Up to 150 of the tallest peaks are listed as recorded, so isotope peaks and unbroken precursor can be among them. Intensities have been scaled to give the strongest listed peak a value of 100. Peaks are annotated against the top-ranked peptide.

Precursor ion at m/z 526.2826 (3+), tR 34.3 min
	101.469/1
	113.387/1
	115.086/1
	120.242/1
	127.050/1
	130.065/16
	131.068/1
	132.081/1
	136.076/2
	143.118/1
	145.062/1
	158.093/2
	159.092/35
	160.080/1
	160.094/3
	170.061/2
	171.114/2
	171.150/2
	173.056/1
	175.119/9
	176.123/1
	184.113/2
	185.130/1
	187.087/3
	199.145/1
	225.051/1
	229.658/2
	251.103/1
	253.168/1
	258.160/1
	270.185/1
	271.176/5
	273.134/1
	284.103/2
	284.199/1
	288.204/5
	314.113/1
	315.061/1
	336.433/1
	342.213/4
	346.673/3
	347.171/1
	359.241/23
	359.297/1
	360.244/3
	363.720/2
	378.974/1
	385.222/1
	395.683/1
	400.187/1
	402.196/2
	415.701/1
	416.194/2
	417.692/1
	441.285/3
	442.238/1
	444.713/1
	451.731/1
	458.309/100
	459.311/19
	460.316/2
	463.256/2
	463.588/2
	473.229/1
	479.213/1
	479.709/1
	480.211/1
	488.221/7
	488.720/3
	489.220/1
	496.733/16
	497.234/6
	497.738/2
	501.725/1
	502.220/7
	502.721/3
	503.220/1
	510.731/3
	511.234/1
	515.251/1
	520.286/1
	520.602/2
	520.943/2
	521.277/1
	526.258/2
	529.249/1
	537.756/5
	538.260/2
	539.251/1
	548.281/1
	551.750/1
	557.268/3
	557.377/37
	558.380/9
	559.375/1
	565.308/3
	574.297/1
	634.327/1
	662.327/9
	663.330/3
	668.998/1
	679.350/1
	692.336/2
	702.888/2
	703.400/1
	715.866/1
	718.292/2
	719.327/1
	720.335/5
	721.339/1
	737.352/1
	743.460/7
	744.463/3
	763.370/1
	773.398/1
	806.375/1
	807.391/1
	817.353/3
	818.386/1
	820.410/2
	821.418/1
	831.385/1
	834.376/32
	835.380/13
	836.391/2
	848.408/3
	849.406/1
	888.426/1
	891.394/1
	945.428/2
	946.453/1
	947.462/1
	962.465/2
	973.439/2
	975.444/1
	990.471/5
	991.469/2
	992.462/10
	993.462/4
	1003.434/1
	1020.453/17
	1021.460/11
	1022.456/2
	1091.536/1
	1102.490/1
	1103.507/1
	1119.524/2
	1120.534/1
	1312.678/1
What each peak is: {"458.309": "y(4)", "557.377": "y(5)", "159.092": "Imm-W", "834.376": "b(7)", "359.241": "y(3)", "459.311": "y(4)+i", "1020.453": "b(8)", "835.380": "b(7)+i", "1021.460": "b(8)+i", "992.462": "a(8)", "175.119": "y(1)", "558.380": "y(5)+i", "502.220": "b(8)-NH3^2", "743.460": "y(6)", "271.176": "y(2)-NH3", "720.335": "b(6)", "288.204": "y(2)", "993.462": "a(8)+i", "342.213": "y(3)-NH3", "160.094": "Imm-W+i", "557.268": "b(5)", "817.353": "b(7)-NH3", "441.285": "y(4)-NH3", "360.244": "y(3)+i", "510.731": "b(8)^2", "744.463": "y(6)+i", "502.721": "b(8)-NH3^2+i", "363.720": "y(6)-NH3^2", "836.391": "b(7)+2i", "1119.524": "b(9)", "136.076": "Imm-Y", "692.336": "a(6)", "171.150": "int VV-CO", "460.316": "y(4)+2i", "520.602": "precursor-NH3^3", "1022.456": "b(8)+2i", "171.114": "int VA", "229.658": "y(4)^2", "158.093": "y(1)-NH3", "702.888": "y(11)^2", "548.281": "int IRDY", "417.692": "b(7)^2", "1091.536": "a(9)", "143.118": "int VA-CO", "721.339": "b(6)+i", "501.725": "b(8)-H2O^2", "806.375": "a(7)", "284.199": "int VAL", "385.222": "int DIR", "551.750": "b(9)-NH3^2", "173.056": "b(2)", "1003.434": "b(8)-NH3", "511.234": "b(8)^2+i", "199.145": "int VV", "442.238": "b(4)", "1102.490": "b(9)-NH3", "185.130": "int AL", "503.220": "b(8)-NH3^2+2i", "176.123": "y(1)+i", "1120.534": "b(9)+i", "145.062": "a(2)"}
Assignment: GDIRDYNWVVALR
Confidence: near certain
Mods: none
Monoisotopic mass: 1575.8158 Da
Error: +6.5 ppm
Share of listed intensity explained: 72%
Bonds covered: 10 of 12
Precursor neutral mass: 1575.826 Da

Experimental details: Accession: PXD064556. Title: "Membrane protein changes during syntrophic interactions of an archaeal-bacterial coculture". Organisms in this study: Nitratidesulfovibrio vulgaris str. Hildenborough and Methanococcus maripaludis S2. The sample: treatment: monoculture; material: whole cells; medium: CCMA medium, anaerobic, 37 °C; time: stationary phase. Proteins were digested with trypsin. Measured on Orbitrap Exploris 480 (HCD).